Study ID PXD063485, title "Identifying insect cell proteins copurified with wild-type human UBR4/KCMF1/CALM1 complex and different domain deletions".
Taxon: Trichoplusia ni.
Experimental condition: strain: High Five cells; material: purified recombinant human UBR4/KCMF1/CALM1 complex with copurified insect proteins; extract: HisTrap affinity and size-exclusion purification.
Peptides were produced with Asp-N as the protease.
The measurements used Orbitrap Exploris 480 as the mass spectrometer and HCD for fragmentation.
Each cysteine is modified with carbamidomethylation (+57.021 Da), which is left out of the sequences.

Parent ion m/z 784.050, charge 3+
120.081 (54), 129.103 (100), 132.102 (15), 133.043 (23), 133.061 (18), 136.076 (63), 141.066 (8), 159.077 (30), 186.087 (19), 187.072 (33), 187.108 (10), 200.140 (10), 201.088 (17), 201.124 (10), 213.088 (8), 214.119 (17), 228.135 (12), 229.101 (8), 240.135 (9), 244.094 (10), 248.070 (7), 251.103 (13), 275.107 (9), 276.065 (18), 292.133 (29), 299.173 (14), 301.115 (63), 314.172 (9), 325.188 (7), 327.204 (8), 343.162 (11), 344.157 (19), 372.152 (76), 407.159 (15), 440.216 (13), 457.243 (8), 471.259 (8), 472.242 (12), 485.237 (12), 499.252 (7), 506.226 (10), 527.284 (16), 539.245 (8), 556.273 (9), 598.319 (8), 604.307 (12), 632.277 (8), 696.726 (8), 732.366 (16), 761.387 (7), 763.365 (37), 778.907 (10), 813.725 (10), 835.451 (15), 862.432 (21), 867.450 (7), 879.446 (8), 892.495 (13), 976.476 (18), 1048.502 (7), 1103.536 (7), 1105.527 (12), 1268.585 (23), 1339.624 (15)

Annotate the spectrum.
132.102	y1
133.043	imm. C(cam)
136.076	imm. Y
159.077	a2
186.087	int AN
187.072	b2
200.140	int NL-CO
201.088	int AE
214.119	int VN
228.135	int NL
244.094	int EN
248.070	int DC-CO
276.065	int DC
292.133	y2
299.173	int NAI
301.115	b3
314.172	int IAE
327.204	int VNL
343.162	int EVN
344.157	a4
372.152	b4
407.159	y3
457.243	a5
471.259	int ENVK
472.242	int KEVD
485.237	b5
506.226	y4
539.245	b6-NH3
556.273	b6
763.365	y6
862.432	y7
976.476	y8
1105.527	y9
1268.585	y10
1339.624	y11

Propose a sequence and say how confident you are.
DANAIAEVNLAYENVKEVDCL
Conf.: 0.99

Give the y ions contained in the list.
y1, y2, y3, y4, y6, y7, y8, y9, y10 and y11.

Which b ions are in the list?
b2, b3, b4, b5 and b6.

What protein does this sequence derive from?
Dynein heavy chain, cytoplasmic (LOC113503403, A0A7E5WLB6), residues 511 to 531.

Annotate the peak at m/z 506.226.
The ion y4 gives the peak at m/z 506.226; it corresponds to the last 4 residues (VDCL), charge 1+.